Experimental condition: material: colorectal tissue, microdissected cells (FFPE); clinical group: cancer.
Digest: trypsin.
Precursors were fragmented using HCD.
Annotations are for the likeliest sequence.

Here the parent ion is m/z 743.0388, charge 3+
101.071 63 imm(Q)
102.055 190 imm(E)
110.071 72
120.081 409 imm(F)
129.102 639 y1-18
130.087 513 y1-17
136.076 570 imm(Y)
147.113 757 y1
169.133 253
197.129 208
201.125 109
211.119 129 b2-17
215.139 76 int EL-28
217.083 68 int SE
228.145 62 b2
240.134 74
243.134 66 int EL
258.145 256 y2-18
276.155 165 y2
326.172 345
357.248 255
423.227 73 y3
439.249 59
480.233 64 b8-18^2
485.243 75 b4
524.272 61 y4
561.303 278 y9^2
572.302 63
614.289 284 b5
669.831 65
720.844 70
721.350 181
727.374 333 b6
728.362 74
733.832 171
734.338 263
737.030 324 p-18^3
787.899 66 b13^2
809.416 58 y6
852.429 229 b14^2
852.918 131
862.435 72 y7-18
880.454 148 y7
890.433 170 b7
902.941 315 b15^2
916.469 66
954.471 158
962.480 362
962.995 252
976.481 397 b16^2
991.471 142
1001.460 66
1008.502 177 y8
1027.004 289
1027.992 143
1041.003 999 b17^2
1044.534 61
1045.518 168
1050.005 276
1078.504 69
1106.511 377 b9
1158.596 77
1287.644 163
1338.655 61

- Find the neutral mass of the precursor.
  Result 2226.095 Da; calc: (m/z − 1.00728) × 3.

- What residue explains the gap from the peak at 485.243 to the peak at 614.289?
  The peaks are 129.046 apart, matching glutamate (E) with residue mass 129.043.

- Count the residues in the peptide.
  The peptide is 18 residues long.

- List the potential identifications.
  ARQEELYSELQARETFEK
Conf.: 99%